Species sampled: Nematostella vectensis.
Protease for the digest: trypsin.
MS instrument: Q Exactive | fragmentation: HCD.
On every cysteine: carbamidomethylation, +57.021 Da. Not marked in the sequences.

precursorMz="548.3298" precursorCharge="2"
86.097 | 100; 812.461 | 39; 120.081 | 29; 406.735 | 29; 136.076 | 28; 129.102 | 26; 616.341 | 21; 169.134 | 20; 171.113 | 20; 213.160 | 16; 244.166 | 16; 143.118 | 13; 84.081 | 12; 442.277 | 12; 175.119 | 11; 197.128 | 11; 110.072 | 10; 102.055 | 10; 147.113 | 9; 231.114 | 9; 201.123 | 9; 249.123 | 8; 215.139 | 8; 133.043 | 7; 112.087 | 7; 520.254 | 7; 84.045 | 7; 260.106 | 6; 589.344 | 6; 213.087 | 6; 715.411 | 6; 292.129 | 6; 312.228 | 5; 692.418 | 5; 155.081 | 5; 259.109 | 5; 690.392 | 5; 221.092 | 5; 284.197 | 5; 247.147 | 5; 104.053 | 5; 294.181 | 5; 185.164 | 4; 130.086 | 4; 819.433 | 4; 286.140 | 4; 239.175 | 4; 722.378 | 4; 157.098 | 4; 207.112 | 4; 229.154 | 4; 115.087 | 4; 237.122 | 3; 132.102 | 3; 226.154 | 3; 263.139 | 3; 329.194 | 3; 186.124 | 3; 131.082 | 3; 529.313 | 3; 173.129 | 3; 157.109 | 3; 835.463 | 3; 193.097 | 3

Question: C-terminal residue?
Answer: Arginine [R].

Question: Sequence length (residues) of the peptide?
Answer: Length: 11 residues.

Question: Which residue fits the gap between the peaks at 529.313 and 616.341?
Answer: The separation is 87.028, consistent with serine (S) at residue mass 87.032.

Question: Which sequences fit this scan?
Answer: GLLPVSSLGPR
Confidence: 0.99
Also possible: nothing close

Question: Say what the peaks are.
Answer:
imm(L/I)	86.10
imm(R-NH3)	112.09
a(2)	143.12
internal GP	155.08
y(1)-H2O	157.11
internal PV-CO	169.13
b(2)	171.11
internal SL-CO	173.13
y(1)	175.12
internal PV	197.13
internal SL	201.12
b(3)	284.20
y(3)	329.19
y(8)++	406.74
y(4)	442.28
y(5)	529.31
y(6)	616.34
y(7)	715.41
y(8)	812.46

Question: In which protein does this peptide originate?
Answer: Ig-like domain-containing protein (NEMVEDRAFT_v1g6574, A7T5N3), residues 37 to 47.